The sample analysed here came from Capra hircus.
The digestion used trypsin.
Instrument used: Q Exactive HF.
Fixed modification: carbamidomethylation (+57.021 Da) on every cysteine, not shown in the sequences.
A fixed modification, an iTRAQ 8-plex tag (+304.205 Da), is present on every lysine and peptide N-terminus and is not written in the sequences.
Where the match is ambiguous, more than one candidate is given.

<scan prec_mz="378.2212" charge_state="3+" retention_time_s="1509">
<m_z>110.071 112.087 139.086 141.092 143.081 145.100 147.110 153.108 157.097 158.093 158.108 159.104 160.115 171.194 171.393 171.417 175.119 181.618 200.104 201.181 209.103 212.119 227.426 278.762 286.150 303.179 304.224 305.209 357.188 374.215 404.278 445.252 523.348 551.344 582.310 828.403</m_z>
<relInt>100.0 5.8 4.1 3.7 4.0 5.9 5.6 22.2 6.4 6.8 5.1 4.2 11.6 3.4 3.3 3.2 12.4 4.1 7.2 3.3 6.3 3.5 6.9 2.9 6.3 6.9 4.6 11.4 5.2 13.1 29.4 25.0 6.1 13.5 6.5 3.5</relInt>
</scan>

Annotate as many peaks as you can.
y1 +R at 175.119, y3 +GA at 303.179, y4 +A at 374.215, y5 +A at 445.252, y6 +H at 582.310, b1 +V at 404.278, b2 +F at 551.344, y1-17 at 158.093, y3-17 at 286.150, y4-17 at 357.188, a2 at 523.348, internal AA at 143.081, internal AAG at 200.104, internal HA at 209.103, Imm-H at 110.071, Imm-R-17 at 112.087

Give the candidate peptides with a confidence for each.
VFHAAGAR (confidence 99%)

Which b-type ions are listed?
b1 and b2.